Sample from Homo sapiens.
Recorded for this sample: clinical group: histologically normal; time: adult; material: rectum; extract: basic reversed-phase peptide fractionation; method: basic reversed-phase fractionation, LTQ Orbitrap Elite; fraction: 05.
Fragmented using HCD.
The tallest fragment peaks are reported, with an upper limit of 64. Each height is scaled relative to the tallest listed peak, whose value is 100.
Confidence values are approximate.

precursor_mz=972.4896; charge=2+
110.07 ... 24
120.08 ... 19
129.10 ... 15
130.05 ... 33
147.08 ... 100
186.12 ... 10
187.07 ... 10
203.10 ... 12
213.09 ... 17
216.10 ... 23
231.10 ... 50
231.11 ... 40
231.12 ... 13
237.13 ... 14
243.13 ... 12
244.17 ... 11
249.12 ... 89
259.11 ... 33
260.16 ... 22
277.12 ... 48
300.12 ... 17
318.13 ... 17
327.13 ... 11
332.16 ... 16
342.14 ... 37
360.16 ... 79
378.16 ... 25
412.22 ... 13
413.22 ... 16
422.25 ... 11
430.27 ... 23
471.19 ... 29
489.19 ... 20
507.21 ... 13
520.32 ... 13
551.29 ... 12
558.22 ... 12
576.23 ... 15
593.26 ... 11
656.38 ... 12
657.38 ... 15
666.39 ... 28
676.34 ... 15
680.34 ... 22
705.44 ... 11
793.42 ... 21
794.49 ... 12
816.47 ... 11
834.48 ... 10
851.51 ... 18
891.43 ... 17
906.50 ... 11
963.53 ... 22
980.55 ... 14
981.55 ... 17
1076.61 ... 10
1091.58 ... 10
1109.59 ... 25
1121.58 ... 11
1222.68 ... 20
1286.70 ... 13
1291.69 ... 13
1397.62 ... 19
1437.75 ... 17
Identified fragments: y1 = 147.08, y2 = 260.16, y4 = 430.27, y6 = 666.39, y7 = 794.49, y8 = 851.51, y9 = 980.55, y10 = 1109.59, y11 = 1222.68, b2 = 277.12, b3 = 378.16, b4 = 507.21, y1-NH3 = 130.05, y2-NH3 = 243.13, y8-NH3 = 834.48, y9-NH3 = 963.53, y10-H2O = 1091.58, b2-H2O = 259.11, b3-H2O = 360.16, b4-H2O = 489.19, b5-H2O = 576.23, b12-H2O = 1397.62, a2 = 249.12, internal GK = 186.12, internal EG = 187.07, internal TE-CO = 203.10, internal TE-H2O = 213.09, internal SQ = 216.10, internal TE = 231.10, internal HV = 237.13, internal TES-H2O = 300.12, internal TES = 318.13, internal GKHV = 422.25, imm(H) = 110.07, imm(F) = 120.08, y9 M+1 = 981.55
Rank 1: EFTESQLQ(+0.98)EGKHVIGLQ
How sure: near certain
Monoisotopic mass: 1942.9636 Da
Share of listed intensity explained: 68%
Bond coverage: 12 of 16
Source protein: Transgelin (TAGLN, Q01995)
Location: 162-178
Protein's organism: Homo sapiens